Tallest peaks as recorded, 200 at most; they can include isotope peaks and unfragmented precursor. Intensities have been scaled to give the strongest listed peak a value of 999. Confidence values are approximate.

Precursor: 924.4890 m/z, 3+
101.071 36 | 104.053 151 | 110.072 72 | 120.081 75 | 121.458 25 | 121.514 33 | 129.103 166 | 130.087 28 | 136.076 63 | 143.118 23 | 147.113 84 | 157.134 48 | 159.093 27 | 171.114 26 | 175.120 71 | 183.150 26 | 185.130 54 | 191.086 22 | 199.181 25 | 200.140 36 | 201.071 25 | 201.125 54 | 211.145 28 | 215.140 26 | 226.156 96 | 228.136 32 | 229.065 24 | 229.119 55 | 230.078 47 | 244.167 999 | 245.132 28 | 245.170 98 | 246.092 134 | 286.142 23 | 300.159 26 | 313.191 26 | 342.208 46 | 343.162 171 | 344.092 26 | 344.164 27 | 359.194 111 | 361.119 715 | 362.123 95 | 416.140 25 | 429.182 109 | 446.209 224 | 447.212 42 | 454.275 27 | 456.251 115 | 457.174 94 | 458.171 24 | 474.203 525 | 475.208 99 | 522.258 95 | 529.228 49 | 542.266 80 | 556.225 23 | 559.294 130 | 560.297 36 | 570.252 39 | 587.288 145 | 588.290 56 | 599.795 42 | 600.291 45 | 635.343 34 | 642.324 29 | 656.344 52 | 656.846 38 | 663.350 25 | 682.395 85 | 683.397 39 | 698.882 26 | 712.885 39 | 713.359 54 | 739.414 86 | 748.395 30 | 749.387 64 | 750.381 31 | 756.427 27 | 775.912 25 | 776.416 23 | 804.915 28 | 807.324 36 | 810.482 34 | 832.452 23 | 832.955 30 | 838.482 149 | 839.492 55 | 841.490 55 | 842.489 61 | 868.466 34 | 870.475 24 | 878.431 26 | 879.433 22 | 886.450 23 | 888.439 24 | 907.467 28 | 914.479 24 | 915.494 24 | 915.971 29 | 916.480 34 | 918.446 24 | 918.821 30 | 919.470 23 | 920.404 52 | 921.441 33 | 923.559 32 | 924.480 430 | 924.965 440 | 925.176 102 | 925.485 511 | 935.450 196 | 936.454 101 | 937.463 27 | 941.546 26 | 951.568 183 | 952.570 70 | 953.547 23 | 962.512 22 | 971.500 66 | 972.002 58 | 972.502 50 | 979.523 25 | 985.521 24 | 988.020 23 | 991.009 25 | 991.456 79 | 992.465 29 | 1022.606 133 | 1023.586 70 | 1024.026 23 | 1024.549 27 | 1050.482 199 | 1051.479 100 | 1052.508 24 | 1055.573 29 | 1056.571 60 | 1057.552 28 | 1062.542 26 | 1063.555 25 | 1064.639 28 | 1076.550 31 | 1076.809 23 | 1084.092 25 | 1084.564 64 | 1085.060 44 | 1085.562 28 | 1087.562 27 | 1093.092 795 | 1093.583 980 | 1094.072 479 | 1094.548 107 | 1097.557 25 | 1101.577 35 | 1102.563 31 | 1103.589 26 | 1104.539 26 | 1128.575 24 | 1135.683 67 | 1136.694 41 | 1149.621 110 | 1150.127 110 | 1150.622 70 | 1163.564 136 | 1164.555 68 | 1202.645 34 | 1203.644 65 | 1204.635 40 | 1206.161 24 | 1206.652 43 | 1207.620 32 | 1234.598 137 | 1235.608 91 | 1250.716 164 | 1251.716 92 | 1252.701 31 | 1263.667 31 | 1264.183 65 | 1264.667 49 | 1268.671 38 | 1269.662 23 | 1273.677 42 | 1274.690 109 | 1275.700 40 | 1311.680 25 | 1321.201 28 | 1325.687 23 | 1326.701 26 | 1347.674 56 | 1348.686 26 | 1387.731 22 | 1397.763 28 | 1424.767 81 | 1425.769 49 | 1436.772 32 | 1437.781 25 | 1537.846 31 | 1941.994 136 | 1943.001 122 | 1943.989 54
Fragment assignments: 147.113 y1 +K, 244.167 y2 +P, 359.194 y3 +D, 522.258 y4 +Y, 635.343 y5 +I, 749.387 y6 +N, 878.431 y7 +E, 935.450 y8 +G, 1050.482 y9 +D, 1163.564 y10 +L, 1234.598 y11 +A, 1347.674 y12 +I, 988.020 y18(2+), 1093.092 y20(2+) +PI, 1149.621 y21(2+) +I, 1206.161 y22(2+) +L, 246.092 b2 +MN, 361.119 b3 +D, 474.203 b4 +L, 587.288 b5 +I, 1268.671 b11, 1325.687 b12 +G, 663.350 b12(2+), 1424.767 b13 +V, 712.885 b13(2+), 1537.846 b14 +I, 129.103 y1-H2O, 130.087 y1-NH3, 226.156 y2-H2O, 1084.564 y20-NH3(2+), 229.065 b2-NH3, 344.092 b3-NH3, 457.174 b4-NH3, 446.209 a4, 559.294 a5, 924.480 precursor(3+), 157.134 int(IA-CO), 183.150 int(IP-CO), 185.130 int(IA), 200.140 int(NI-CO), 201.125 int(IS), 211.145 int(IP), 228.136 int(NI), 229.119 int(DL), 230.078 int(ND), 286.142 int(VEG), 300.159 int(ALD), 343.162 int(NDL), 416.140 int(DGEN), 454.275 int(PISR), 682.395 int(PISRVE), 104.053 immonium M, 136.076 immonium Y, 245.170 y2+i, 344.164 int(NDL)+i, 362.123 b3+i, 447.212 a4+i, 475.208 b4+i, 560.297 a5+i, 588.290 b5+i, 683.397 int(PISRVE)+i, 879.433 y7+i, 936.454 y8+i, 937.463 y8+2i, 1051.479 y9+i, 1085.060 y20-NH3(2+)+i, 1085.562 y20-NH3(2+)+2i, 1150.127 y21(2+)+i, 1150.622 y21(2+)+2i, 1206.652 y22(2+)+i, 1235.608 y11+i, 1326.701 b12+i, 1348.686 y12+i, 1425.769 b13+i
Ranking:
* MNDLIPISRVEGVIALDGENIYDPK [99%]
PTMs: none; Formula: C122H199N31O40S; Precursor error: +8.7 ppm; Backbone bonds with an ion: 19 of 24; Source protein: Phosphate import ATP-binding protein PstB (pstB, Q72D46); Neutral mass: 2770.445 Da

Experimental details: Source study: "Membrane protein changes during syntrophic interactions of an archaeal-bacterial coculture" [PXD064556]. The study covers Nitratidesulfovibrio vulgaris str. Hildenborough and Methanococcus maripaludis S2. The sample: material: whole cells; medium: CCMA medium, anaerobic, 37 °C; time: stationary phase. Proteins were proteolysed with trypsin. The measurements used Orbitrap Exploris 480 as the mass spectrometer and HCD for fragmentation.